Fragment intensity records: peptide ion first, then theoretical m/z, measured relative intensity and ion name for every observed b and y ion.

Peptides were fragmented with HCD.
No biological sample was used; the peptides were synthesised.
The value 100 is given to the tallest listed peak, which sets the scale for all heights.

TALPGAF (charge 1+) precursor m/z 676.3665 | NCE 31
	166.086, 1 (y(1))
	173.092, 3 (b(2))
	237.123, 3 (y(2))
	286.176, 2 (b(3))
	294.145, 2 (y(3))
	391.198, 100 (y(4))
	504.282, 9 (y(5))
	511.287, 5 (b(6))

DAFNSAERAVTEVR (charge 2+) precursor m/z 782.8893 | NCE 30
	175.119, 23 (y(1))
	187.071, 3 (b(2))
	274.187, 74 (y(2))
	334.140, 4 (b(3))
	403.230, 2 (y(3))
	415.746, 14 (y(7)^2)
	504.278, 5 (y(4))
	515.786, 1 (y(9)^2)
	535.215, 2 (b(5))
	559.302, 2 (y(10)^2)
	603.346, 3 (y(5))
	674.383, 7 (y(6))
	689.857, 3 (y(12)^2)
	725.376, 100 (y(13)^2)
	830.484, 2 (y(7))
	891.396, 3 (b(8))
	1061.501, 6 (b(10))
	1162.549, 3 (b(11))
	1291.591, 43 (b(12))
	1390.660, 10 (b(13))

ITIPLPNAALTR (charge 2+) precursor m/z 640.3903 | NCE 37
	175.119, 7 (y(1))
	215.139, 18 (b(2))
	276.167, 3 (y(2))
	371.714, 24 (y(7)^2)
	389.251, 3 (y(3))
	428.256, 2 (y(8)^2)
	460.288, 4 (y(4))
	476.782, 2 (y(9)^2)
	531.325, 8 (y(5))
	645.368, 9 (y(6))
	742.421, 74 (y(7))
	855.505, 8 (y(8))
	952.557, 100 (y(9))
	1065.641, 5 (y(10))
	1166.689, 2 (y(11))

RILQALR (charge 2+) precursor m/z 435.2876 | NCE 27
	175.119, 100 (y(1))
	256.171, 7 (b(4)^2)
	270.192, 3 (b(2))
	288.203, 3 (y(2))
	291.690, 8 (b(5)^2)
	359.240, 3 (y(3))
	383.277, 8 (b(3))
	487.299, 7 (y(4))
	511.335, 17 (b(4))
	582.372, 42 (b(5))
	600.383, 27 (y(5))
	695.456, 57 (b(6))
	713.467, 36 (y(6))

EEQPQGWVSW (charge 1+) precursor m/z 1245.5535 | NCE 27
	292.129, 4 (y(2))
	387.151, 11 (b(3))
	612.262, 4 (b(5))
	669.284, 8 (b(6))
	855.363, 43 (b(7))
	859.410, 100 (y(7))
	954.432, 53 (b(8))
	987.468, 6 (y(8))
	1041.464, 12 (b(9))